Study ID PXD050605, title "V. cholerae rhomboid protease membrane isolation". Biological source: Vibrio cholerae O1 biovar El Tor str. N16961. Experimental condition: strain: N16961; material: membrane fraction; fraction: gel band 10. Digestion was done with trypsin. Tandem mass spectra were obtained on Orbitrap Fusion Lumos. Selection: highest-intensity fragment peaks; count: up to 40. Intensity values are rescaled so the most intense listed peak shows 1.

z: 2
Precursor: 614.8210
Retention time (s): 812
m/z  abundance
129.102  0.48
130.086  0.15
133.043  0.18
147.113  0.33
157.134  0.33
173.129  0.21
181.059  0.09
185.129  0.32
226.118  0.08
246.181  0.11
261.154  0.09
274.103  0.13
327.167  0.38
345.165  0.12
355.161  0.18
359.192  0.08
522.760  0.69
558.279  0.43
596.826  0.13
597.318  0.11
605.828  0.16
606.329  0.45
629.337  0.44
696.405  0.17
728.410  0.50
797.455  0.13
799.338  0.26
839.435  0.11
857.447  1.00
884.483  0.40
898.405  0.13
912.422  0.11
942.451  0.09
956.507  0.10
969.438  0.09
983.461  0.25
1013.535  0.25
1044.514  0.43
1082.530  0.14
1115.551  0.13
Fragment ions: y1 +K 147.113 | y2 +V 246.181 | y6 696.405 | y7 +T 797.455 | y8 +S 884.483 | y9 +C[Carbamidomethyl] 1044.514 | y9++ 522.760 | y10 +A 1115.551 | y10++ 558.279 | b2 +LA 185.129 | b7 799.338 | b8 +L 912.422 | b9 +A 983.461 | b10 +V 1082.530 | y1-H2O 129.102 | y1-NH3 130.086 | a2 157.134 | immonium C(cam) 133.043
Interpretation: LAC[Carbamidomethyl]STHELAVK (confidence 99%)
Formula: C52H89N15O17S; Calculated monoisotopic mass: 1227.6282 Da; Precursor error: -0.6 ppm; Taxon: Vibrio cholerae